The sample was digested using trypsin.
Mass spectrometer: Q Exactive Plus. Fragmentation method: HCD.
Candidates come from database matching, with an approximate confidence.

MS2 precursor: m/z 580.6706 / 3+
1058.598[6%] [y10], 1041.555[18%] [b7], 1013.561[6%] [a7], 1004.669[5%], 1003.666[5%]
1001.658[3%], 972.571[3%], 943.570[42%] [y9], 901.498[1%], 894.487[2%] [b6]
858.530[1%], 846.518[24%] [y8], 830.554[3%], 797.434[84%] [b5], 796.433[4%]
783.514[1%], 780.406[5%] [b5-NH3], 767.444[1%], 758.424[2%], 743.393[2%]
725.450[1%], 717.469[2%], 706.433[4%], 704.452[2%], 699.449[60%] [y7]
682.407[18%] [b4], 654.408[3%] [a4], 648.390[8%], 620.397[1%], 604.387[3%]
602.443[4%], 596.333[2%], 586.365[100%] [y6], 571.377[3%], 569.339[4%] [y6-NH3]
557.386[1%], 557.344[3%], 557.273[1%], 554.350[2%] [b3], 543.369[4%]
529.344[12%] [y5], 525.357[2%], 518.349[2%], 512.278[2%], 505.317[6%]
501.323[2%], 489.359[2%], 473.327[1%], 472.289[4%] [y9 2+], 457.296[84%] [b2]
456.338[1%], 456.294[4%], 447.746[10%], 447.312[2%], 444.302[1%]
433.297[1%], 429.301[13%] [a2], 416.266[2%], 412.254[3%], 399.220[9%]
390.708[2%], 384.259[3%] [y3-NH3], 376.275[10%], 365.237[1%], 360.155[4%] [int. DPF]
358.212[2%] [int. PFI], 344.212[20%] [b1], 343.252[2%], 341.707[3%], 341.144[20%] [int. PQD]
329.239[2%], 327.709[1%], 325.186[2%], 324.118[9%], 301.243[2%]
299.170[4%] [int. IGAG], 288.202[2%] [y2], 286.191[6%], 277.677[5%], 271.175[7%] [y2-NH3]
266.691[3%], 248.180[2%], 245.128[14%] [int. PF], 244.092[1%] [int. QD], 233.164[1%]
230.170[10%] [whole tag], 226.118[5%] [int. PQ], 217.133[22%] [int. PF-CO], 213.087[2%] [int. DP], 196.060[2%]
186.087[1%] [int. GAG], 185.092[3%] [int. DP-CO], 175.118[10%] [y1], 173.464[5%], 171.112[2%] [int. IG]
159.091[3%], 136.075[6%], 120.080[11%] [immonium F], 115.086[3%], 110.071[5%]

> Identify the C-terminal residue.
Arginine [R].

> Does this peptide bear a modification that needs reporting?
Yes, this peptide has a TMT 6/10/11-plex tag on the N-terminus.

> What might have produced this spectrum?
(+229.16)-NLPQDPFIGAGLIR
ID confidence: almost certain
Other contenders: nothing close